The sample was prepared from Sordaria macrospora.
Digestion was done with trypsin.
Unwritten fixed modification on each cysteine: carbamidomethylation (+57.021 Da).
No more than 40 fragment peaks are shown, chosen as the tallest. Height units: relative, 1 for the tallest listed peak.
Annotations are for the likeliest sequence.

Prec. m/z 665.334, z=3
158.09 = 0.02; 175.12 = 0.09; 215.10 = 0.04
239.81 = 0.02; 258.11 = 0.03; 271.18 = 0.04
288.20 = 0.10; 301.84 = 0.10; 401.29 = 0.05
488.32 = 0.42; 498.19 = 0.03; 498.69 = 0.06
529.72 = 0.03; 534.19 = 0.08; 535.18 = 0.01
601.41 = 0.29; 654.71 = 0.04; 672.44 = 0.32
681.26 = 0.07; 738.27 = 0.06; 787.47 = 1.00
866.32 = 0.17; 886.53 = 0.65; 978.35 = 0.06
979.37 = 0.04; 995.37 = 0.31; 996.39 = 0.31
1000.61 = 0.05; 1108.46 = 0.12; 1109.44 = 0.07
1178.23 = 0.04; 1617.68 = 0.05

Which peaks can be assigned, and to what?
y1 +R (175.12), y2 +I (288.20), y3 +I (401.29), y4 +S (488.32), y5 +L (601.41), y6 +A (672.44), y7 +D (787.47), y8 +V (886.53), b5 (534.19), b6 +F (681.26), b7 +G (738.27), b8 +Q (866.32), b9 +E (995.37), b10 +I (1108.46), y1-NH3 (158.09), y2-NH3 (271.18), b9-NH3 (978.35), int(VD) (215.10), int(QE) (258.11)

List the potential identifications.
DPSSM[Oxidation]FGQEIVDALSIIR
Confidence in the match: very high
Alternative assignments: -

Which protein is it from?
TATA-binding protein-associated factor mot1 (SMACR_02000, A0A8S8ZLZ6), residues 1088 to 1105.

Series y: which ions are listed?
y1, y2, y3, y4, y5, y6, y7 and y8.

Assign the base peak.
Peak m/z 787.47 -> y7: the last 7 residues (DALSIIR), charge 1+.